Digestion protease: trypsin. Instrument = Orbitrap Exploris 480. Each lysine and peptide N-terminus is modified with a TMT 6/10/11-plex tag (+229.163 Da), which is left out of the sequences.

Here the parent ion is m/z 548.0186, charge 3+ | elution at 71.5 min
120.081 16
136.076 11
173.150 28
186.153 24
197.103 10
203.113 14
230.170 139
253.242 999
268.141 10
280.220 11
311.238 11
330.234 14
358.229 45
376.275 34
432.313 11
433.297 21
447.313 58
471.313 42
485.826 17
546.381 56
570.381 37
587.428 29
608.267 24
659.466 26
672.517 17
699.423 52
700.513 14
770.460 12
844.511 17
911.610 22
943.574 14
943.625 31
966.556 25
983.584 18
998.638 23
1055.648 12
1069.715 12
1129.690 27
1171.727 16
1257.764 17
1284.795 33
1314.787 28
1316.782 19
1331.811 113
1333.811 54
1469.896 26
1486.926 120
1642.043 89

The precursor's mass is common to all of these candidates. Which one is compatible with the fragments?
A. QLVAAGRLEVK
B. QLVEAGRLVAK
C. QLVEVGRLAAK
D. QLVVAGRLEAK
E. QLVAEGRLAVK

Final answer: B, QLVEAGRLVAK. Matches among the b and y ions: 6 for A, 13 for B, 9 for C, 7 for D and 11 for E.

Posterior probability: 99%
Annotated peaks: 230.17 is tag ion, 330.23 is y4²⁺, 358.23 is b1, 376.28 is y1, 447.31 is y2, 471.31 is b2, 546.38 is y3, 570.38 is b3, 659.47 is y4, 699.42 is b4, 770.46 is b5, 943.63 is y7, 966.56 is b7-NH3, 983.58 is b7, 1055.65 is y8-NH3, 1171.73 is y9, 1642.04 is p